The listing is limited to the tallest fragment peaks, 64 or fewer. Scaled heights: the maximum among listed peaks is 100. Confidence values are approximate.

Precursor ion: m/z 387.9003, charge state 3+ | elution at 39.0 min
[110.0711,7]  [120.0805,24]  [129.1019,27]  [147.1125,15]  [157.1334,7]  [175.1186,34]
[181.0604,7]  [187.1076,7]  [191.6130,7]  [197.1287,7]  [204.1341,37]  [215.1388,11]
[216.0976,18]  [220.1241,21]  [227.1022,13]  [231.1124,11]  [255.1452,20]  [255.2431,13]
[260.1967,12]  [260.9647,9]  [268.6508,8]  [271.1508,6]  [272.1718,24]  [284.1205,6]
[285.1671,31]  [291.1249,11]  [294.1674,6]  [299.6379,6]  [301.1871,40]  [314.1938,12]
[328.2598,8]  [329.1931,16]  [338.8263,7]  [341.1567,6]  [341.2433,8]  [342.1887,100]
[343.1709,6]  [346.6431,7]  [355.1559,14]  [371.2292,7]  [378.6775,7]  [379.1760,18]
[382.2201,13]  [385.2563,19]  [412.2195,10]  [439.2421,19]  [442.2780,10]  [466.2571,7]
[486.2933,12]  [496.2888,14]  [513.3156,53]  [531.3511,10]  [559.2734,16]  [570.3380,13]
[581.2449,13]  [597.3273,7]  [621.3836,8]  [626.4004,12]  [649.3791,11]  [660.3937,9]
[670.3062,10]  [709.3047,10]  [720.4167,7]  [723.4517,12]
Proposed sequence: [+57.0215]-RGAPPLQLPR, probability 70%
Precursor neutral mass: 1160.679 Da
Identified fragments: 175.1186 is y1, 272.1718 is y2, 385.2563 is y3, 513.3156 is y4, 626.4004 is y5, 723.4517 is y6, 271.1508 is b2, 342.1887 is b3, 439.2421 is b4, 220.1241 is b4^2, 268.6508 is b5^2, 649.3791 is b6, 255.1452 is y2-NH3, 496.2888 is y4-NH3, 314.1938 is a3, 621.3836 is a6, 382.2201 is precursor-NH3^3

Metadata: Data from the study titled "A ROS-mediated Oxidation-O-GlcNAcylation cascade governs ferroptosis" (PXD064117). Sample organism: Homo sapiens. Sample conditions: material: immunoprecipitated FOXK2 protein; extract: FOXK2 immunoprecipitation, S-Trap digest. Protein cleavage by trypsin. The measurements used Orbitrap Fusion Lumos as the mass spectrometer and HCD for fragmentation.